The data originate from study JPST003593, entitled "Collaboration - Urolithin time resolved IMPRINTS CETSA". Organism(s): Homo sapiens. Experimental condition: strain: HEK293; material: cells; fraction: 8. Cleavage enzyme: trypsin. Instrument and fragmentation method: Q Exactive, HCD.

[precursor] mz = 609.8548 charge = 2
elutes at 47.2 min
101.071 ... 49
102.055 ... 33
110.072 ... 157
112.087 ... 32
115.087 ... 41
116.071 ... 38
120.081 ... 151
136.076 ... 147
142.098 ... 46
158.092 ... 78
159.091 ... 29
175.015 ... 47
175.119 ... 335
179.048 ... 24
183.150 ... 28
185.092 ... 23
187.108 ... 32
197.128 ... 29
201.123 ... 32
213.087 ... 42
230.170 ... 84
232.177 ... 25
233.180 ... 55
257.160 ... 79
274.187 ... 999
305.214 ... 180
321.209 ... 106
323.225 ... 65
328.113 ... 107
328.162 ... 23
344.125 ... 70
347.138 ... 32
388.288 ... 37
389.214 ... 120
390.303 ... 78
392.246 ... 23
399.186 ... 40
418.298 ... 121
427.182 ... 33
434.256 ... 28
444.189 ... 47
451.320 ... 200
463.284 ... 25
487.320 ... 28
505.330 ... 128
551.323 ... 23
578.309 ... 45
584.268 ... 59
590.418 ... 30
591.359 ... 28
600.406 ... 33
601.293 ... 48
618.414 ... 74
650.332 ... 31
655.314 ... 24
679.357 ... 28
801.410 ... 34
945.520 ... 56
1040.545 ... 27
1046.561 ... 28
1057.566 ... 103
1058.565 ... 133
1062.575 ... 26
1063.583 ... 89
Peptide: [TMTpro]-ISLPDDVR (near certain, 99%)
Mods: a TMTpro tag on the N-terminus; Theoretical neutral mass: 1217.6940 Da; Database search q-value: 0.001; Neutral mass: 1217.695 Da; Order not fixed by the main ion series: P4-D5
Peak assignments:
ion	m/z
immonium R-NH3	112.087
y1-NH3	158.092
y1	175.119
int. PD-CO	185.092
int. SL	201.123
int. PD	213.087
y2-NH3	257.160
y2	274.187
intact tag	305.214
int. PDD	328.113
y3	389.214
a1	390.303
b1	418.298
int. PDDV	427.182
b2-H2O	487.320
b2	505.330
y5-NH3	584.268
a3	590.418
b3-H2O	600.406
y5	601.293
b3	618.414
y7	801.410
b6	945.520